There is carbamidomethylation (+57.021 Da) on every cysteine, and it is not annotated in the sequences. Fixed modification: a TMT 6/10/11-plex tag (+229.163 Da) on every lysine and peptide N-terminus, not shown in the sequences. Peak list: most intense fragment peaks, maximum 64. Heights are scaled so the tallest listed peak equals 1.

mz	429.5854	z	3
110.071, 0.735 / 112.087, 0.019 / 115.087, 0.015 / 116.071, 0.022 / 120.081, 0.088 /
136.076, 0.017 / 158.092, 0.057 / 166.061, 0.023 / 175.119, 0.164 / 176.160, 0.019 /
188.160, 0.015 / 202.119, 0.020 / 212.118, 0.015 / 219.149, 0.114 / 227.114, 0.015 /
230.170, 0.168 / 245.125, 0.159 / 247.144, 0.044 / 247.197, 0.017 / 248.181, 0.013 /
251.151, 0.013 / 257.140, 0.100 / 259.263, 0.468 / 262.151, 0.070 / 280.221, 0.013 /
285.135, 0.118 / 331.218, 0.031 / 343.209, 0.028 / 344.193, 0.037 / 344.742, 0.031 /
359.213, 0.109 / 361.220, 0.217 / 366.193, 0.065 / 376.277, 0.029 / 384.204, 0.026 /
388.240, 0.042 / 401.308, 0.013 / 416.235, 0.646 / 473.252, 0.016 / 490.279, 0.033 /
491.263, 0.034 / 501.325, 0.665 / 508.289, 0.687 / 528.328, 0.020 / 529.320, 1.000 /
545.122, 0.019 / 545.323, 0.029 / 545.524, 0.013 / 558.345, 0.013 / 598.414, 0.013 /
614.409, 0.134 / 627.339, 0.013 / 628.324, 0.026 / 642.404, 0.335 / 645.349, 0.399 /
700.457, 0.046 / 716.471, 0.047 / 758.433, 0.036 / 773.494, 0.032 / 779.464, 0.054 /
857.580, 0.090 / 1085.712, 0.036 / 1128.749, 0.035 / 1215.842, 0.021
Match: EGLIHFVSR, 99%
PTMs: only the fixed ones
Monoisotopic mass: 1285.7346 Da
Precursor error: -0.1 ppm
Intensity explained: 84%
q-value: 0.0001
Species: Bacillus subtilis
Ions assigned:
- 529.320: b3
- 110.071: immonium H
- 508.289: y4
- 501.325: a3
- 416.235: b2
- 645.349: y5
- 642.404: b4
- 361.220: y3
- 230.170: cleaved tag
- 175.119: y1
- 245.125: y2-NH3
- 614.409: a4
- 285.135: int. HF
- 219.149: int. FV-CO
- 359.213: b1
- 257.140: int. HF-CO
- 120.081: immonium F
- 262.151: y2
- 158.092: y1-NH3
- 779.464: b5
- 247.144: int. FV
- 388.240: a2
- 344.193: y3-NH3
- 758.433: y6
- 491.263: y4-NH3
- 490.279: y4-H2O
- 331.218: a1
- 343.209: y3-H2O
- 628.324: y5-NH3
- 384.204: int. HFV
- 112.087: immonium R-NH3
- 251.151: int. IH
- 627.339: y5-H2O

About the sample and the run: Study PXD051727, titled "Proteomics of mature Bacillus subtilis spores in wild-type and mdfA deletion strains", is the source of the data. The sample derives from Bacillus subtilis PY79. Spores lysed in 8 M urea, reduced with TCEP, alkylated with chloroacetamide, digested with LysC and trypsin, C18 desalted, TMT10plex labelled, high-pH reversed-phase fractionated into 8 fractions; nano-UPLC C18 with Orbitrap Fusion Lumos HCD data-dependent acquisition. Sample conditions: strain: PY79; material: mature spores; extract: high pH reversed-phase peptide fraction; fraction: 6. enzyme=trypsin.